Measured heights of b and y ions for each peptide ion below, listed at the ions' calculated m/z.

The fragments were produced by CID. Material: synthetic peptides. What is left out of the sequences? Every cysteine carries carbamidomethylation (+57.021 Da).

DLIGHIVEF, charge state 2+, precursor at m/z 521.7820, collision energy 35
(877.478, 100) "b8";(814.446, 24) "y7";(748.435, 80) "b7";(701.362, 21) "y6";(649.367, 7) "b6";(644.340, 1) "y5"
(536.283, 3) "b5";(507.281, 3) "y4";(464.269, 2) "y8 2+";(439.243, 27) "b8 2+";(407.727, 17) "y7 2+";(399.224, 1) "b4"
(394.197, 2) "y3";(342.202, 7) "b3";(325.187, 1) "b6 2+";(295.129, 21) "y2";(268.645, 1) "b5 2+";(229.118, 15) "b2"
(166.086, 31) "y1"

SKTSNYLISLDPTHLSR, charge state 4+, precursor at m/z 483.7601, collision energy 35
(938.505, 1) "y8";(907.488, 1) "b8";(879.457, 1) "b16 2+";(858.949, 1) "y15 2+";(825.421, 1) "y7";(808.426, 1) "y14 2+"
(794.404, 10) "b7";(779.399, 1) "b14 2+";(710.394, 1) "y6";(707.888, 1) "y12 2+";(681.320, 13) "b6";(660.346, 4) "b12 2+"
(626.356, 15) "y11 2+";(613.342, 2) "y5";(611.819, 14) "b11 2+";(586.640, 11) "b16 3+";(572.969, 8) "y15 3+";(569.814, 100) "y10 2+"
(557.630, 3) "b15 3+";(554.306, 8) "b10 2+";(539.286, 5) "y14 3+";(518.257, 6) "b5";(513.272, 64) "y9 2+";(512.294, 2) "y4"
(472.261, 11) "y12 3+";(469.756, 24) "y8 2+";(454.248, 17) "b8 2+";(413.214, 10) "y7 2+";(404.214, 3) "b4";(397.706, 32) "b7 2+"
(380.212, 20) "y10 3+";(375.235, 2) "y3";(355.701, 7) "y6 2+";(342.517, 4) "y9 3+";(341.164, 7) "b6 2+";(317.182, 1) "b3"
(313.507, 2) "y8 3+";(307.174, 1) "y5 2+";(262.151, 1) "y2";(237.470, 1) "y6 3+";(216.134, 6) "b2";(205.119, 1) "y5 3+"
(188.121, 1) "y3 2+";(175.119, 3) "y1";(159.095, 1) "b3 2+"

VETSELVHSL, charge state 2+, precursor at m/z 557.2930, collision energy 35
(1014.510, 3) "y9";(982.484, 2) "b9";(895.452, 7) "b8";(885.468, 100) "y8";(784.420, 20) "y7";(758.393, 19) "b7"
(697.388, 9) "y6";(659.325, 11) "b6";(568.345, 18) "y5";(546.241, 6) "b5";(507.759, 2) "y9 2+";(491.746, 8) "b9 2+"
(455.261, 18) "y4";(448.230, 1) "b8 2+";(443.237, 8) "y8 2+";(417.198, 2) "b4";(392.714, 1) "y7 2+";(356.193, 35) "y3"
(349.198, 1) "y6 2+";(330.166, 8) "b3";(284.676, 1) "y5 2+";(229.118, 37) "b2";(219.134, 5) "y2"

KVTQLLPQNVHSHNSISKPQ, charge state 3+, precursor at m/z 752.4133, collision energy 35
(1884.009, 1) "b17";(1798.956, 1) "y16";(1796.977, 1) "b16";(1572.788, 3) "y14";(1482.818, 1) "b13";(1475.735, 1) "y13"
(1347.676, 1) "y12";(1345.759, 2) "b12";(1258.727, 4) "b11";(1233.633, 1) "y11";(1134.565, 8) "y10";(1121.668, 6) "b10"
(1064.069, 17) "y19 2+";(1055.082, 9) "b19 2+";(1022.599, 3) "b9";(1014.535, 45) "y18 2+";(1006.555, 72) "b18 2+";(997.506, 20) "y9"
(964.011, 13) "y17 2+";(942.508, 13) "b17 2+";(910.474, 8) "y8";(908.556, 3) "b8";(899.982, 26) "y16 2+";(898.992, 15) "b16 2+"
(843.440, 42) "y15 2+";(842.450, 9) "b15 2+";(798.934, 11) "b14 2+";(786.898, 100) "y14 2+";(780.498, 1) "b7";(773.415, 8) "y7"
(741.912, 11) "b13 2+";(738.371, 10) "y13 2+";(683.445, 33) "b6";(674.342, 9) "y12 2+";(673.383, 9) "b12 2+";(659.372, 14) "y6"
(629.867, 12) "b11 2+";(617.320, 4) "y11 2+";(572.340, 5) "y5";(570.361, 8) "b5";(567.786, 7) "y10 2+";(561.338, 4) "b10 2+"
(511.803, 2) "b9 2+";(499.257, 5) "y9 2+";(459.256, 6) "y4";(457.277, 3) "b4";(455.741, 3) "y8 2+";(390.753, 1) "b7 2+"
(387.211, 1) "y7 2+";(372.224, 3) "y3";(342.226, 1) "b6 2+";(330.190, 1) "y6 2+";(329.218, 2) "b3";(244.129, 16) "y2"
(230.132, 2) "y4 2+";(229.142, 1) "b4 2+";(228.171, 1) "b2"

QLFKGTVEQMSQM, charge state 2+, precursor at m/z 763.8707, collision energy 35
(1398.676, 1) "y12";(1377.683, 1) "b12";(1285.592, 19) "y11";(1249.625, 33) "b11";(1162.593, 51) "b10";(1138.523, 21) "y10"
(1031.552, 33) "b9";(1010.428, 26) "y9";(953.407, 7) "y8";(903.493, 34) "b8";(852.359, 12) "y7";(774.451, 30) "b7"
(753.291, 33) "y6";(699.841, 12) "y12 2+";(689.345, 100) "b12 2+";(675.382, 23) "b6";(643.299, 19) "y11 2+";(625.316, 33) "b11 2+"
(624.248, 48) "y5";(581.800, 15) "b10 2+";(574.335, 5) "b5";(517.313, 12) "b4";(516.280, 9) "b9 2+";(496.189, 27) "y4"
(452.250, 4) "b8 2+";(389.218, 12) "b3";(365.149, 29) "y3";(338.195, 1) "b6 2+";(278.117, 13) "y2";(242.150, 5) "b2"